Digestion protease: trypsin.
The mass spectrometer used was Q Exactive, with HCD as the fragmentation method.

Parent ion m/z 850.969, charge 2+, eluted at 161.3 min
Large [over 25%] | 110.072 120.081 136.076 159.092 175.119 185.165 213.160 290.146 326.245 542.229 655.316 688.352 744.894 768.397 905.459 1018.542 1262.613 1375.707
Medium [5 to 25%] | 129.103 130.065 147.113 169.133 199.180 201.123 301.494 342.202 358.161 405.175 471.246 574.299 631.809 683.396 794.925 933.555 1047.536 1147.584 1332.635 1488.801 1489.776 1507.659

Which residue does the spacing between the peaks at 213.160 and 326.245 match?
It works out to 113.085, which fits leucine or isoleucine (L/I) (residue mass 113.084).

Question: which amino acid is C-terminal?
The residue is arginine (R).

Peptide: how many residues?
Residue count: 14.

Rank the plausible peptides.
LVILDEIHLLHDDR
Match confidence: almost certain, 99%
Other candidates: none found

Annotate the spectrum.
110.07 immonium H, 175.12 y1, 185.17 a2, 213.16 b2, 290.15 y2, 326.25 b3, 342.20 ILD internal, 358.16 LDE internal, 405.18 y3, 471.25 ILDE internal, 542.23 y4, 574.30 y9++, 631.81 y10++, 655.32 y5, 683.40 b6, 688.35 y11++, 744.89 y12++, 768.40 y6, 905.46 y7, 1018.54 y8, 1147.58 y9, 1262.61 y10, 1375.71 y11

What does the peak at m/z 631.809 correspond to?
That peak, m/z 631.809, is y10++: the last 10 residues (DEIHLLHDDR), charge 2+.